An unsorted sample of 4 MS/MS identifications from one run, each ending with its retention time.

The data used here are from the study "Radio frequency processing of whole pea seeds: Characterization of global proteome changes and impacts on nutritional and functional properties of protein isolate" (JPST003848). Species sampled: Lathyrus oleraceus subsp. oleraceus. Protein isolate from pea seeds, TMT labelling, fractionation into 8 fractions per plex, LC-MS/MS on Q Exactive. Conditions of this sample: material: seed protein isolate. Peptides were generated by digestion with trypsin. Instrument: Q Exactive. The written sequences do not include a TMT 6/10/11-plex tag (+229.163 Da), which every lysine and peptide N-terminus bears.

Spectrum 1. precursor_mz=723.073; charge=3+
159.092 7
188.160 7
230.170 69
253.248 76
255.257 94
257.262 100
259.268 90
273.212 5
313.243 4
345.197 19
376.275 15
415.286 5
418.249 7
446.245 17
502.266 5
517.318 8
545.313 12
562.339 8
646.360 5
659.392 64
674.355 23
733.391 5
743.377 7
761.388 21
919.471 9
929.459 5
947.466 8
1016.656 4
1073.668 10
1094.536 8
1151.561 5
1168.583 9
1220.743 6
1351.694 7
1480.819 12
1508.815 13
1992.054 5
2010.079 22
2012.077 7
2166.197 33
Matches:
- DTVESWFGKPGEK - almost certain
Assignments: 159.092 = immonium W, 230.170 = whole tag, 345.197 = b1, 376.275 = y1, 418.249 = a2, 446.245 = b2, 517.318 = a3, 545.313 = b3, 562.339 = y3, 646.360 = a4, 659.392 = y4, 674.355 = b4, 733.391 = a5, 743.377 = b5-H2O, 761.388 = b5, 919.471 = a6, 929.459 = b6-H2O, 947.466 = b6, 1016.656 = y5, 1073.668 = y6, 1094.536 = b7, 1151.561 = b8, 1220.743 = y7, 1480.819 = a9, 1508.815 = b9
Retention time: 56.2 min

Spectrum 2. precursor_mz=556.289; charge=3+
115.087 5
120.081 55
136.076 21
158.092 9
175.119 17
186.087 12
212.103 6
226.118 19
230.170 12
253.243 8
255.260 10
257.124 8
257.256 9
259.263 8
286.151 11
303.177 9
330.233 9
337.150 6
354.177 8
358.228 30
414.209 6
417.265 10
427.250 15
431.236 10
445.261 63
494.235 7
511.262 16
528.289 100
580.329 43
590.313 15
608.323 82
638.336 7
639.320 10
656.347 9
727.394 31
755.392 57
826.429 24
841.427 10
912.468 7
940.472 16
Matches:
- QSYFANAQPQQR - almost certain
Assignments: 120.081 = immonium F, 136.076 = immonium Y, 158.092 = y1-NH3, 175.119 = y1, 186.087 = int(AN), 226.118 = int(QP), 230.170 = whole tag, 257.124 = int(QQ), 286.151 = y2-NH3, 303.177 = y2, 330.233 = a1, 354.177 = int(QPQ), 358.228 = b1, 414.209 = y3-NH3, 417.265 = a2, 427.250 = b2-H2O, 431.236 = y3, 445.261 = b2, 511.262 = y4-NH3, 528.289 = y4, 580.329 = a3, 590.313 = b3-H2O, 608.323 = b3, 639.320 = y5-NH3, 656.347 = y5, 727.394 = a4, 755.392 = b4, 826.429 = b5, 841.427 = y7, 912.468 = y8, 940.472 = b6
Retention time: 34.1 min

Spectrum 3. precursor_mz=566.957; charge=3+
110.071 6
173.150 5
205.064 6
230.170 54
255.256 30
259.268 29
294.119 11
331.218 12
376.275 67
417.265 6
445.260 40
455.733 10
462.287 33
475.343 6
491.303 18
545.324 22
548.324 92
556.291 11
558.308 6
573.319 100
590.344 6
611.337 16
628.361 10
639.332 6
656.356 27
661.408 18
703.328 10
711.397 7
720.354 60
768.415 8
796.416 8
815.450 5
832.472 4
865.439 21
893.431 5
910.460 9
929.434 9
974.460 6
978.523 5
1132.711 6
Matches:
- TNQM[Oxidation]M[Oxidation]GNIGDK - almost certain
Assignments: 205.064 = int(M[Oxidation]G), 230.170 = whole tag, 331.218 = b1, 376.275 = y1, 417.265 = a2, 445.260 = b2, 491.303 = y2, 545.324 = a3, 548.324 = y3, 556.291 = b3-NH3, 573.319 = b3, 656.356 = b4-CH4SO, 661.408 = y4, 703.328 = b4-NH3, 720.354 = b4, 815.450 = y6-NH3, 832.472 = y6, 974.460 = b7-CH4SO
Retention time: 28.8 min

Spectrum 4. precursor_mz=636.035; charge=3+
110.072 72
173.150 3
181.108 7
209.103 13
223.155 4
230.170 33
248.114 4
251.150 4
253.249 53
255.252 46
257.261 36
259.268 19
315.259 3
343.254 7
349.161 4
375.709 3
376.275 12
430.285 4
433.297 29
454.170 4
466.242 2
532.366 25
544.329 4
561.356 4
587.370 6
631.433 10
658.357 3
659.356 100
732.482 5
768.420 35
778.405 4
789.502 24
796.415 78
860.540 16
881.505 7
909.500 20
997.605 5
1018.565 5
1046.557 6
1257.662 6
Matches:
- LSGGDHIHAGTVVGK - almost certain
Assignments: 110.072 = immonium H, 181.108 = int(HA-CO), 209.103 = int(HA), 223.155 = int(HI-CO), 230.170 = whole tag, 251.150 = int(HI), 315.259 = a1, 343.254 = b1, 376.275 = y1, 430.285 = b2, 433.297 = y2, 532.366 = y3, 544.329 = b4, 631.433 = y4, 659.356 = b5, 732.482 = y5, 768.420 = a6, 778.405 = b6-H2O, 789.502 = y6, 796.415 = b6, 860.540 = y7, 881.505 = a7, 909.500 = b7, 997.605 = y8, 1018.565 = a8, 1046.557 = b8, 1257.662 = b11-H2O
Retention time: 37.0 min